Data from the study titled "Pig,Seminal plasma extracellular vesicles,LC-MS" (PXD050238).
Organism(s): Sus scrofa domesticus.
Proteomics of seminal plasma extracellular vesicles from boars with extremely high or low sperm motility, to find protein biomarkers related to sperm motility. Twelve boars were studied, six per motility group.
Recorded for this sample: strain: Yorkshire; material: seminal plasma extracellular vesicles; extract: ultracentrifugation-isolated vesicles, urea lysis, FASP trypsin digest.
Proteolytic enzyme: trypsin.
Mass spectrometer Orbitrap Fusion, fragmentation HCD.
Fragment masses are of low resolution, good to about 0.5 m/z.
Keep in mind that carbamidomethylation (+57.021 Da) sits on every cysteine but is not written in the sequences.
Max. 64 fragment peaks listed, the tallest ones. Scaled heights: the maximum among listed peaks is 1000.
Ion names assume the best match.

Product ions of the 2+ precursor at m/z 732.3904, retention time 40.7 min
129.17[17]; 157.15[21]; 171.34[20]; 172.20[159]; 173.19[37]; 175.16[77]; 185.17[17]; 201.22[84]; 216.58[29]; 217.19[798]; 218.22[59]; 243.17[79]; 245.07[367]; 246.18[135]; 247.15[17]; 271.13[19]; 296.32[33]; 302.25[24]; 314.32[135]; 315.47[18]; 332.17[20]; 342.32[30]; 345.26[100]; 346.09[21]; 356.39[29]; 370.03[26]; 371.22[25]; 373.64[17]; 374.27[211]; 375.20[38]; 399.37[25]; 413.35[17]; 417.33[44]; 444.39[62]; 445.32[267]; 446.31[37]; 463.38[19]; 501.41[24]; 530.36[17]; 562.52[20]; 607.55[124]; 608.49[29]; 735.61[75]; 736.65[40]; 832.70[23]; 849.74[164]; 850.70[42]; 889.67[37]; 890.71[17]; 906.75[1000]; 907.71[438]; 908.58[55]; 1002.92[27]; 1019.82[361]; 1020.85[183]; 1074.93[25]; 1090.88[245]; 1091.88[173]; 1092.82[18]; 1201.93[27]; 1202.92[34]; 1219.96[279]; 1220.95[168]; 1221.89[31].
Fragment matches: y1 175.16, y3 345.26, y4 444.39, y5 607.55, y6 735.61, y7 849.74, y8 906.75, y9 1019.82, y10 1090.88, y11 1219.96, b2 245.07, b3 374.27, b4 445.32, y1-H2O 157.15, y7-NH3 832.70, y8-NH3 889.67, y11-NH3 1202.92, b3-H2O 356.39, a2 217.19, a4 417.33, b3 13C 375.20, b4 13C 446.31, y5 13C 608.49, y6 13C 736.65, y7 13C 850.70, y8-NH3 13C 890.71, y8 13C 907.71, y9 13C 1020.85, y10 13C 1091.88, y11 13C 1220.95
Peptide: MIEAIGNQYVVAR, probability 0.99
Mods: none
Formula: C64H106N18O19S
Error: +4.1 ppm
Intensity explained: 81%
Bonds covered: 10 of 12
Neutral mass: 1462.766 Da
Residues the ladder does not order: M1-I2, V11-A12